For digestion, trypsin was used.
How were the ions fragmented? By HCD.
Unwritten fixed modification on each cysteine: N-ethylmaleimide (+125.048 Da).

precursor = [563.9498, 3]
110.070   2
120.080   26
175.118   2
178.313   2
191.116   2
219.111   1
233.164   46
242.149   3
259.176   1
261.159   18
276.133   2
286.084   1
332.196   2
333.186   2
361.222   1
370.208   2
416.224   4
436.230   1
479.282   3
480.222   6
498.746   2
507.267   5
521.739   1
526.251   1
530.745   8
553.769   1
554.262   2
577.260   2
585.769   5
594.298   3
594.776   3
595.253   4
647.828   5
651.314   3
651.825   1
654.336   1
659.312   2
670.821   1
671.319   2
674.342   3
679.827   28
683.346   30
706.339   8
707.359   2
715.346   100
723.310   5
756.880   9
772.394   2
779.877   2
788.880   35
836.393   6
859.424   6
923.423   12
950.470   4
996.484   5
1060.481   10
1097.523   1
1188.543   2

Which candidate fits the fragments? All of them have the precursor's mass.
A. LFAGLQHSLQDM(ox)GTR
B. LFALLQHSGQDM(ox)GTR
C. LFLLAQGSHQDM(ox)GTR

A, peptide LFAGLQHSLQDM(ox)GTR. Looking at matched b and y ions, we get 17 for A, 10 for B and 8 for C.

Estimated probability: 0.99
Matched peaks: 110.070 is H immonium, 120.080 is F immonium, 175.118 is y1, 191.116 is internal FA-CO, 219.111 is internal FA, 233.164 is a2, 242.149 is internal LQ, 261.159 is b2, 276.133 is internal FAG, 332.196 is b3, 333.186 is y3, 370.208 is internal AGLQ, 416.224 is y4-CH4SO, 436.230 is internal GLQH, 480.222 is y4, 498.746 is y9-CH4SO++, 521.739 is y9-H2O++, 530.745 is y9++, 585.769 is y10-H2O++, 594.776 is y10++, 595.253 is y5, 647.828 is y12-CH4SO++, 651.314 is y11++, 659.312 is y6-CH4SO, 670.821 is b12-NH3++, 671.319 is y12-NH3++, 679.827 is y12++, 683.346 is y13-CH4SO++, 706.339 is y13-H2O++, 715.346 is y13++, 723.310 is y6, 756.880 is y14-CH4SO++, 772.394 is y7-CH4SO, 779.877 is y14-H2O++, 788.880 is y14++, 836.393 is y7, 859.424 is y8-CH4SO, 923.423 is y8, 996.484 is y9-CH4SO, 1060.481 is y9, 1188.543 is y10